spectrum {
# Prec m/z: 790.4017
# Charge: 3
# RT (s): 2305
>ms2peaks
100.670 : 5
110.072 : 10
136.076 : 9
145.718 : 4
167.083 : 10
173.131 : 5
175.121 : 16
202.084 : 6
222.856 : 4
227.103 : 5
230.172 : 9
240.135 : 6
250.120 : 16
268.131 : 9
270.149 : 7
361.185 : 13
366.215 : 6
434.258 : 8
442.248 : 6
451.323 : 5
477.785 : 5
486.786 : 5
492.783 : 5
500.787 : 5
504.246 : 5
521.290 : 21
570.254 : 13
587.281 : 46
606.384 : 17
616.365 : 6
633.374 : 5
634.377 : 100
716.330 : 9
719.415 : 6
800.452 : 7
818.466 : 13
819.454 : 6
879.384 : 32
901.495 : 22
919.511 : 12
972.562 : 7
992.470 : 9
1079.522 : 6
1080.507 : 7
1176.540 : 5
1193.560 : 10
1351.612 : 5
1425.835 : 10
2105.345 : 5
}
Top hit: (tmtpro)-ESLPSTVSANSLYEPEGER (0.99)
Mods: a TMTpro tag on the N-terminus; Formula: C95[13C]7H162N24[15N]2O38; Calculated mass: 2368.1719 Da; Error: +4.8 ppm; Matched intensity: 70%; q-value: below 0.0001; Organism: Mus musculus; Observed mass: 2368.183 Da
Annotation: 136.076 is imm(Y), 175.121 is y1, 202.084 is NS internal, 227.103 is EP internal, 361.185 is y3, 434.258 is b1, 521.290 is b2, 570.254 is y5-NH3, 587.281 is y5, 606.384 is a3, 616.365 is b3-H2O, 634.377 is b3, 716.330 is y6, 800.452 is b5-H2O, 818.466 is b5, 879.384 is y7, 901.495 is b6-H2O, 919.511 is b6, 992.470 is y8, 1079.522 is y9, 1176.540 is y10-NH3, 1193.560 is y10, 1351.612 is y12

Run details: The origin of the sample is Mus musculus. Sample conditions: material: medial prefrontal cortex. Proteins were digested with trypsin. The data come from Orbitrap Fusion Lumos.